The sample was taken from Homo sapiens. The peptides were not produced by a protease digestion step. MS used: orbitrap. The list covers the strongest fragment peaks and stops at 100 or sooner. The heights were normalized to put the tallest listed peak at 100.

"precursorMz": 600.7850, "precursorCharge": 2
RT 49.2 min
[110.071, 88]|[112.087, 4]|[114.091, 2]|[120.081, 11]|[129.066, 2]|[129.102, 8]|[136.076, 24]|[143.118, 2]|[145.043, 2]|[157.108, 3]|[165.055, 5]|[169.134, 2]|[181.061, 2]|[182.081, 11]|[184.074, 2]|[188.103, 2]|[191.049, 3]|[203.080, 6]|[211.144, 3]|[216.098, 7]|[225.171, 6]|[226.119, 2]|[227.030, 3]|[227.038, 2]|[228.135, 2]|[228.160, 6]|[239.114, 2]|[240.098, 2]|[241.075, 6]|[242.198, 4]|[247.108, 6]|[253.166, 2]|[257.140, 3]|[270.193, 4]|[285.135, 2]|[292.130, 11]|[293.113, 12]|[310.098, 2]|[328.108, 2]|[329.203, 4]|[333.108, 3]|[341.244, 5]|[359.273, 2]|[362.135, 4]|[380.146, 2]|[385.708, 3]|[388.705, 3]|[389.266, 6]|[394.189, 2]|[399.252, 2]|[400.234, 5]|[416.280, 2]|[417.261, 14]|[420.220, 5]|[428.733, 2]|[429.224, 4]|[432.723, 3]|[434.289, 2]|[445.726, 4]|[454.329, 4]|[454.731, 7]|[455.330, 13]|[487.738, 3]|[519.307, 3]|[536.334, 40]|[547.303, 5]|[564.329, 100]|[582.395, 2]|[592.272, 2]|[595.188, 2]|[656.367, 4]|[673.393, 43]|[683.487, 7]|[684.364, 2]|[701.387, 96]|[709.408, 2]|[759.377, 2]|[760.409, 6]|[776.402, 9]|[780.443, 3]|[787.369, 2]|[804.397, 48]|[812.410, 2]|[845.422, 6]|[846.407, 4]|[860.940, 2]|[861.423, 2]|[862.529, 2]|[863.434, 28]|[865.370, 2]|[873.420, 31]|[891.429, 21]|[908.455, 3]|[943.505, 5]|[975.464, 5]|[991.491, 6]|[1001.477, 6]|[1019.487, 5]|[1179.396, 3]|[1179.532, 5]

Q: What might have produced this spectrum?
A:
  RLFFHCSQY (confidence 99%)

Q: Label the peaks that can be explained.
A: 110.071 imm H; 112.087 imm R-NH3; 120.081 imm F; 136.076 imm Y; 182.081 y1; 188.103 int SQ-CO; 191.049 int CS; 216.098 int SQ; 241.075 int HC; 242.198 a2; 253.166 b2-NH3; 257.140 int FH-CO; 270.193 b2; 285.135 int FH; 292.130 y2-H2O; 293.113 y2-NH3; 310.098 int HCS-H2O; 328.108 int HCS; 380.146 y3-NH3; 389.266 a3; 394.189 b6-NH3++; 399.252 b3-H2O; 400.234 b3-NH3; 417.261 b3; 536.334 a4; 547.303 b4-NH3; 564.329 b4; 592.272 prec-NH3++; 673.393 a5; 684.364 b5-NH3; 701.387 b5; 776.402 a6; 787.369 b6-NH3; 804.397 b6; 863.434 a7; 873.420 b7-H2O; 891.429 b7; 991.491 a8; 1001.477 b8-H2O; 1019.487 b8